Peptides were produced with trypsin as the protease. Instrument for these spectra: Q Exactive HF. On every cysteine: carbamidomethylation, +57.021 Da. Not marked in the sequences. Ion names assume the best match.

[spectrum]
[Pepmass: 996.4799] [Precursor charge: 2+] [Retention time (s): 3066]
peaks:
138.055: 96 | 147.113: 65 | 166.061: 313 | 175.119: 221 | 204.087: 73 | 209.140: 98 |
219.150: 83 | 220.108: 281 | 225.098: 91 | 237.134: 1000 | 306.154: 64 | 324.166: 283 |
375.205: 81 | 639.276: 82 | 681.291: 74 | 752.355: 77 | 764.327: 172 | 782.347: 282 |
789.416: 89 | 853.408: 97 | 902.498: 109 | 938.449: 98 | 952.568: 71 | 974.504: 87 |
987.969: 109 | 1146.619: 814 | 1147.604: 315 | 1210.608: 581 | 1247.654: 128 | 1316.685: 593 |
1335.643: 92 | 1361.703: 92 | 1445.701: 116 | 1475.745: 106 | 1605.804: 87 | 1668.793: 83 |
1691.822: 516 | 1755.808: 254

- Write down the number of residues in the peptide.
  Number of residues: 17.

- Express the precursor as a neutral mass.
  In daltons, 1990.945, from (m/z − 1.00728) × 2.

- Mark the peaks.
  175.119,y(1)
209.140,a(2)
225.098,internal HS
237.134,b(2)
306.154,b(3)-H2O
324.166,b(3)
639.276,y(5)
681.291,b(6)
752.355,y(6)
764.327,b(7)-H2O
782.347,b(7)
853.408,y(7)
902.498,y(8)-CH4SO
938.449,y(16)-NH3 2+
987.969,prec-NH3 2+
1146.619,y(10)-CH4SO
1210.608,y(10)
1247.654,y(11)-CH4SO
1335.643,b(12)-H2O
1361.703,y(12)-CH4SO
1475.745,y(13)-CH4SO
1668.793,y(14)
1691.822,y(15)-CH4SO
1755.808,y(15)

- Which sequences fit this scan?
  {"VHSENNTPFLTITSM(ox)ER": "almost certain"}

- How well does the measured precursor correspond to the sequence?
  The m/z calculates to 996.4782, so the error is +1.7 ppm.

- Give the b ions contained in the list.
  b2, b3, b6 and b7.

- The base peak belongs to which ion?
  That peak, m/z 237.134, is b(2): the first 2 residues (VH), charge 1+.

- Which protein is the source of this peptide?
  Dolichyl-diphosphooligosaccharide--protein glycosyltransferase subunit 1 (DPMN_005286, A0A9D4MRV9), residues 215 to 231.